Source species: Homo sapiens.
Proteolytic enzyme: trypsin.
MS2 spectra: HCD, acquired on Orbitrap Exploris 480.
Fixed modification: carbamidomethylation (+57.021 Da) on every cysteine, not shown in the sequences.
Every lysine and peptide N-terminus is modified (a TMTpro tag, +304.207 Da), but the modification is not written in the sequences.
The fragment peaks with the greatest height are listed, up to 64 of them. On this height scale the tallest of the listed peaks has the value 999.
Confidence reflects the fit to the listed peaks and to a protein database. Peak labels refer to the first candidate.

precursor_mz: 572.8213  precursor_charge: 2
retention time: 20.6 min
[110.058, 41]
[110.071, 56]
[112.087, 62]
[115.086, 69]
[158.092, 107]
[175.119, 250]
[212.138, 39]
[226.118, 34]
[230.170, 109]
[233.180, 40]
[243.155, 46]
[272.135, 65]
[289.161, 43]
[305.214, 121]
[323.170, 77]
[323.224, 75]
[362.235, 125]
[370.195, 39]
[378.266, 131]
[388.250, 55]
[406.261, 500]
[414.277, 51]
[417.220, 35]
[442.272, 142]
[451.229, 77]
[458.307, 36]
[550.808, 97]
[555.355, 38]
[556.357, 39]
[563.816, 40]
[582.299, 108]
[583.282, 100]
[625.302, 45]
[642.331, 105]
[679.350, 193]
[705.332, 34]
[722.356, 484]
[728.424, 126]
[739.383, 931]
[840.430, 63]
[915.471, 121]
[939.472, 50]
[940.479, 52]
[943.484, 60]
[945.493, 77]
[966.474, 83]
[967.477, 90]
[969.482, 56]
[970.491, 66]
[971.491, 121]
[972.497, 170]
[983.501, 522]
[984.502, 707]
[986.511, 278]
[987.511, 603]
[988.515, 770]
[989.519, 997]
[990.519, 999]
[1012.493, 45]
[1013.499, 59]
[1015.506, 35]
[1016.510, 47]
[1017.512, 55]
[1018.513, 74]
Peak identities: 175.119 = y1, 289.161 = y3, 417.220 = y4, 642.331 = y6, 739.383 = y7, 370.195 = y7^2+, 406.261 = b1, 728.424 = b4, 158.092 = y1-17, 272.135 = y3-17, 625.302 = y6-17, 722.356 = y7-17, 378.266 = a1, 563.816 = precursor-18^2+, 323.170 = int. PPQ, 451.229 = int. PPQQ, 112.087 = immonium R-17, 305.214 = cleaved tag
Candidate sequences: {"TPPQQGGR": "confident, 98%"}
Modified residues: only the fixed ones | Monoisotopic mass: 1143.6321 Da | Precursor error: -3.5 ppm | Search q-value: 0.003 | From protein: Coiled-coil domain-containing protein 9 (CCDC9, Q9Y3X0)